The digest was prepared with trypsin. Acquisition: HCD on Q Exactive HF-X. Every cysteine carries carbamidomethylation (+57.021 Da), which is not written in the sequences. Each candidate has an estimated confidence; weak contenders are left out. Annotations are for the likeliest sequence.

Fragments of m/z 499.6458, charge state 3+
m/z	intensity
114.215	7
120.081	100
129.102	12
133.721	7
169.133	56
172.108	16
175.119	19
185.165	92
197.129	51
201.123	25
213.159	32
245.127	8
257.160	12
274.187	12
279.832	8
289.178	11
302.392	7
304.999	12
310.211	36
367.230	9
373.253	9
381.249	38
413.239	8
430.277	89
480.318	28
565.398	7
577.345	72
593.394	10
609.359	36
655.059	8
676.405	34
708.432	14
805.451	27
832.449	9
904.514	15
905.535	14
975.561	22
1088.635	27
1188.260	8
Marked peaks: 120.081 immonium F; 169.133 internal PV-CO; 175.119 y1; 185.165 a2; 197.129 internal PV; 213.159 b2; 257.160 y2-NH3; 274.187 y2; 289.178 y5²⁺; 310.211 b3; 373.253 y3; 381.249 internal PVLA; 413.239 internal LAVE; 430.277 y4; 480.318 internal PVLAV; 577.345 y5; 593.394 b6; 609.359 internal PVLAVE; 676.405 y6; 805.451 y7; 904.514 y8; 975.561 y9; 1088.635 y10
Candidate sequences:
* VIPVLAVEVFGVVR (99%)
Modifications: none; Formula: C72H121N17O17; Mass error: +2.0 ppm; Bonds covered: 12 of 13